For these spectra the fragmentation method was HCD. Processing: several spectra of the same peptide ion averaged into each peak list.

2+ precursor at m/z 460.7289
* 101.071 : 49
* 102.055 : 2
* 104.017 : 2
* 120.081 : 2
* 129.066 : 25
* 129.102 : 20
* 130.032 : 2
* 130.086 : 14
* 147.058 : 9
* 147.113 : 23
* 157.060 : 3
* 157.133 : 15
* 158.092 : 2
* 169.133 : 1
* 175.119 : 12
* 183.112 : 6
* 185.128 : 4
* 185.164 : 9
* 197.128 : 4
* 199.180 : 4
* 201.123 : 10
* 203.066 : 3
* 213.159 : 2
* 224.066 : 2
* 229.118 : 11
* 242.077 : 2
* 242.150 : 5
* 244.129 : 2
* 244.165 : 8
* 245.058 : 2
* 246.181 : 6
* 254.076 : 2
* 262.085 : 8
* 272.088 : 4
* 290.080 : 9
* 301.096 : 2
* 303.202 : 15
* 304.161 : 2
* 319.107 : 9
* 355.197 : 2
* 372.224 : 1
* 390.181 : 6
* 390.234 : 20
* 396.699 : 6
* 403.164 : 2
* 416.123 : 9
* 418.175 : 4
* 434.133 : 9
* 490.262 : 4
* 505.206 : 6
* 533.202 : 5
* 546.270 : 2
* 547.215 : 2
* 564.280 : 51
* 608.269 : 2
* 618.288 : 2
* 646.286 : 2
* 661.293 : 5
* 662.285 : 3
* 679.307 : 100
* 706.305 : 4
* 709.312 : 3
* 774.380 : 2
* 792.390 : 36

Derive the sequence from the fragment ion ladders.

The neutral mass calculated from the precursor m/z 460.7289 and charge 2+ is 919.443 Da.

y series | from C-terminus | start H2O + H+ (19.018):
y1 147.113: +128.095 = K
y2 246.181: +99.068 = V
y3 303.202: +57.021 = G
y4 390.234: +87.032 = S
y? 564.280: +174.046 = a gap that fits A + C, or S + S (order open)
y? 679.307: +115.027 = D
y? 792.390: +113.083 = L/I
Last y -> MH+ (whole peptide): 128.06 = a gap that fits Q, or A + G (order open)

The b-ion series, read from the N-terminus, with a start of 1.007 (one proton):
b? 129.066: +128.059 = a gap that fits Q, or A + G (order open)
b? 242.150: +113.084 = L/I

Partial sequence: <gap 128.059>LD<gap 174.046>SGVK. L is written for L/I.

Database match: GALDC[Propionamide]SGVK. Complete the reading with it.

128.059 = GA (calculated 128.059)
174.046 = C[Propionamide] (calculated 174.046)
The whole peptide comes to 919.443 Da, against 919.443 measured.

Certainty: 99%
Fragment annotation: 147.113 (y1), 246.181 (y2), 303.202 (y3), 390.234 (y4), 564.280 (y5), 679.307 (y6), 792.390 (y7), 396.699 (y7²⁺), 129.066 (b2), 242.150 (b3), 129.102 (y1-H2O), 130.086 (y1-NH3), 372.224 (y4-H2O), 546.270 (y5-H2O), 661.293 (y6-H2O), 662.285 (y6-NH3), 774.380 (y7-H2O), 101.071 (a2), 157.133 (AL-CO internal), 185.128 (AL internal), 201.123 (LD-CO internal), 229.118 (LD internal), 244.129 (SGV internal), 262.085 (C[Propionamide]S internal), 290.080 (DC[Propionamide] internal), 301.096 (C[Propionamide]SG-H2O internal), 319.107 (C[Propionamide]SG internal), 403.164 (LDC[Propionamide] internal), 418.175 (C[Propionamide]SGV internal), 434.133 (DC[Propionamide]SG internal)